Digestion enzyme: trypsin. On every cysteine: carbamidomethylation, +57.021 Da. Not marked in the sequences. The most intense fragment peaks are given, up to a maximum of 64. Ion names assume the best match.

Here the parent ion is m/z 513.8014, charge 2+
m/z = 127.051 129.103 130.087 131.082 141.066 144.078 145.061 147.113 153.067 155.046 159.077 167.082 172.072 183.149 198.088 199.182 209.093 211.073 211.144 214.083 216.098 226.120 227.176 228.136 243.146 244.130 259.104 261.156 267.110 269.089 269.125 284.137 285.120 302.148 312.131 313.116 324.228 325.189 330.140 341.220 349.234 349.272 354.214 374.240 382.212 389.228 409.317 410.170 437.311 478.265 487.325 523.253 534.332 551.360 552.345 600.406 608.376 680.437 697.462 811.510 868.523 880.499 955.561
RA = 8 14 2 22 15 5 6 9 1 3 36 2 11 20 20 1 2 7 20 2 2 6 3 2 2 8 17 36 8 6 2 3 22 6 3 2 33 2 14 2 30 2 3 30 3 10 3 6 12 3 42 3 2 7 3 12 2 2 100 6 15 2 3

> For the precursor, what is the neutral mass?
Multiplying (m/z − 1.00728) by 2 gives a neutral mass of 1025.588 Da.

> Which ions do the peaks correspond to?
y1 = 147.113, y2 = 261.156, y3 = 374.240, y4 = 487.325, y5 = 600.406, y6 = 697.462, y6²⁺ = 349.234, y7 = 811.510, y8 = 868.523, y9 = 955.561, b2 = 159.077, b3 = 216.098, b4 = 330.140, b9 = 880.499, y1-H2O = 129.103, y1-NH3 = 130.087, y2-H2O = 243.146, y2-NH3 = 244.130, y6-NH3 = 680.437, b2-H2O = 141.066, b3-H2O = 198.088, b4-H2O = 312.131, b4-NH3 = 313.116, b5-NH3 = 410.170, b6-NH3 = 523.253, a2 = 131.082, a4 = 302.148, internal SG-H2O = 127.051, internal GN-CO = 144.078, internal SG = 145.061, internal GN = 172.072, internal PI-CO = 183.149, internal IL-CO = 199.182, internal PI = 211.144, internal IL = 227.176, internal LN = 228.136, internal SGN = 259.104, internal GNP = 269.125, internal PIL = 324.228, internal NPI = 325.189, internal LLN = 341.220, internal GNPI = 382.212, internal PILL = 437.311, internal PILLN = 551.360

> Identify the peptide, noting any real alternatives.
ASGNPILLNK (99%)